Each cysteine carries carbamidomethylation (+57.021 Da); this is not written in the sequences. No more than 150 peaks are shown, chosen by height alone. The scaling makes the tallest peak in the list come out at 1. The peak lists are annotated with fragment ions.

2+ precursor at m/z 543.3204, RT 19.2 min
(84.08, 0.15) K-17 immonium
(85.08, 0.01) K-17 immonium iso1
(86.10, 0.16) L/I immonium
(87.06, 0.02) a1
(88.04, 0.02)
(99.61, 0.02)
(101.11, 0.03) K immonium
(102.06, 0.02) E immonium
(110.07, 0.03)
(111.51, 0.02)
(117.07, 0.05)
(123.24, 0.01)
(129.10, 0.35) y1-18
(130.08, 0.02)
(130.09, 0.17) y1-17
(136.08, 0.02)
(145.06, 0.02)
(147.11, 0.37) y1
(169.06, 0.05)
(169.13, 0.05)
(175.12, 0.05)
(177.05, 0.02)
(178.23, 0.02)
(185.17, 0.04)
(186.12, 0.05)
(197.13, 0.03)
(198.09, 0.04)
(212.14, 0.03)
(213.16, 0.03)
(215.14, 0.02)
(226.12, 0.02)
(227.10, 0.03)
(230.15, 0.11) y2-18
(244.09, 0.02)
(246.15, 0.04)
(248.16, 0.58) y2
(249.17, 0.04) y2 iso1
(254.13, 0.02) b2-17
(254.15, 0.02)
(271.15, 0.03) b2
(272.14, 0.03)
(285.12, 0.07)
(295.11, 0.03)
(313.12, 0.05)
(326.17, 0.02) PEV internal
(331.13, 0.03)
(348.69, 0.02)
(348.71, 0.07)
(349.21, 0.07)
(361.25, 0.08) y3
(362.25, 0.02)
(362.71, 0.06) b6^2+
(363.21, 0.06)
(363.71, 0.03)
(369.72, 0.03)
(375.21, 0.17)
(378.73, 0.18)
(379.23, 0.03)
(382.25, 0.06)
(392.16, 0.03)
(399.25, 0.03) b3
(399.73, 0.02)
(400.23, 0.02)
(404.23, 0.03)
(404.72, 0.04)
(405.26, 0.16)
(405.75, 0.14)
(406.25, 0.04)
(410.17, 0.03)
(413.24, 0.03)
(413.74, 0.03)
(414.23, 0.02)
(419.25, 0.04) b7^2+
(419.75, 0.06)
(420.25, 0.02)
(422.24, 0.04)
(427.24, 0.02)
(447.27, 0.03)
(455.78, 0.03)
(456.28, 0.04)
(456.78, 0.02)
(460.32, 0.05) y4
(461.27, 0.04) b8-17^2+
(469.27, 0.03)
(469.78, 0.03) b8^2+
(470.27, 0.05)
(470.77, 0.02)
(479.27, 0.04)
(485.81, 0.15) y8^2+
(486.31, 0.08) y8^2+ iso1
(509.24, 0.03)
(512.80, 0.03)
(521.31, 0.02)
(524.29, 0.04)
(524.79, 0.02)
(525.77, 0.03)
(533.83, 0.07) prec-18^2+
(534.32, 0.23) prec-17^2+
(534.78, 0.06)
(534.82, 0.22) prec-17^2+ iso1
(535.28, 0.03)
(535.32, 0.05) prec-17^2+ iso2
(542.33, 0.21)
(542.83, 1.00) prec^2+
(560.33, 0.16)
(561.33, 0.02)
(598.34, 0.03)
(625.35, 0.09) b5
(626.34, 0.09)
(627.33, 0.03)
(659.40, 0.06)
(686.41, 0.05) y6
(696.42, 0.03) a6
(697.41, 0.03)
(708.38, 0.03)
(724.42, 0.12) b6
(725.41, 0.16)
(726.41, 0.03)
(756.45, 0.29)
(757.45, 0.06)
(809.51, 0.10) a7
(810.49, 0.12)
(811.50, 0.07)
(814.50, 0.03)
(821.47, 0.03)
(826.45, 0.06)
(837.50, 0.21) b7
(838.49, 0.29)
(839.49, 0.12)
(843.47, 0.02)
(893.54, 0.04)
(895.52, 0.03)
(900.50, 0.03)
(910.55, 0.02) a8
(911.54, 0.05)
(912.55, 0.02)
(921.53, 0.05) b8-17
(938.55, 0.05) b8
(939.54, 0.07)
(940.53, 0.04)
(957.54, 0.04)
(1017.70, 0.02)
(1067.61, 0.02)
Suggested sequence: NRKPEVITK via the M+1 peak
Confidence: possible
Other candidates: N(deam)RKPEVITK (possible)
Observed mass: 1084.626 Da (M+1 peak)

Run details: The sample was taken from Prevotella intermedia ATCC 25611 = DSM 20706. Recorded for this sample: strain: ATCC 25611; medium: brain-heart infusion and tryptic soy broth with hemin, vitamin K and cysteine; time: 24 h growth. Digestion was done with trypsin. MS/MS acquired on Orbitrap Fusion Lumos.